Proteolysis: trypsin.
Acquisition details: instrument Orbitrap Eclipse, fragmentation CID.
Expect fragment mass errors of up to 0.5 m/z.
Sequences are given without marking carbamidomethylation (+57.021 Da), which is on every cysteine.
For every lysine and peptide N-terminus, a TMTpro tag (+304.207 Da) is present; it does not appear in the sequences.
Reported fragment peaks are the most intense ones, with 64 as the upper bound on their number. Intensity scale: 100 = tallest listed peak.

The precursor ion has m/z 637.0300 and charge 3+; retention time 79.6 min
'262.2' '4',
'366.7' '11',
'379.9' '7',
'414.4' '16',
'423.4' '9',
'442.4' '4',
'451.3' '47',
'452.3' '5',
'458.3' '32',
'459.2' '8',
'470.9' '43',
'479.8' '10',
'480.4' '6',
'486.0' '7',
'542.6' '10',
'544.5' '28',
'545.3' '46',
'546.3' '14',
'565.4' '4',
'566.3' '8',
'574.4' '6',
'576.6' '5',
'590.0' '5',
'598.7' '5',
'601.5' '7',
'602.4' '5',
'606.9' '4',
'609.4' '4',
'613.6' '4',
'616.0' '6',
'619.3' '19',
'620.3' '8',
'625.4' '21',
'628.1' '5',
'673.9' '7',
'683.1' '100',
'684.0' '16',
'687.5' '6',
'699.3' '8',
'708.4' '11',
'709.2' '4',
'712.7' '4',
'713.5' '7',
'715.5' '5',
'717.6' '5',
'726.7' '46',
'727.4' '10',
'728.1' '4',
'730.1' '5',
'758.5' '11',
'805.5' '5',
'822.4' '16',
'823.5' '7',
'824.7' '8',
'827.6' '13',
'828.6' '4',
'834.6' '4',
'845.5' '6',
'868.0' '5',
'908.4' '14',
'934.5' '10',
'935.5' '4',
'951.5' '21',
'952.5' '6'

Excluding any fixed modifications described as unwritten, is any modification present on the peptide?
Nope.

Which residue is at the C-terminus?
R, that is, arginine.

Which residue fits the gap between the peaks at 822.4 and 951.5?
Here the gap is 129.1, a match for glutamate (E) with its residue mass of 129.0.

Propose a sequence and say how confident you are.
GLVIASLENYSPVSR
Posterior probability: 99%

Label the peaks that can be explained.
262.2	y2
423.4	b6^2
458.3	y4
459.2	y4 13C
470.9	b7-H2O^2
479.8	b7^2
544.5	b8^2
545.3	y5
546.3	y5 13C
574.4	b3
601.5	b9^2
683.1	b10^2
687.5	b4
708.4	y6
709.2	y6 13C
726.7	b11^2
758.5	b5
822.4	y7
823.5	y7 13C
827.6	b6-H2O
828.6	b6-H2O 13C
845.5	b6
868.0	b14^2
951.5	y8
952.5	y8 13C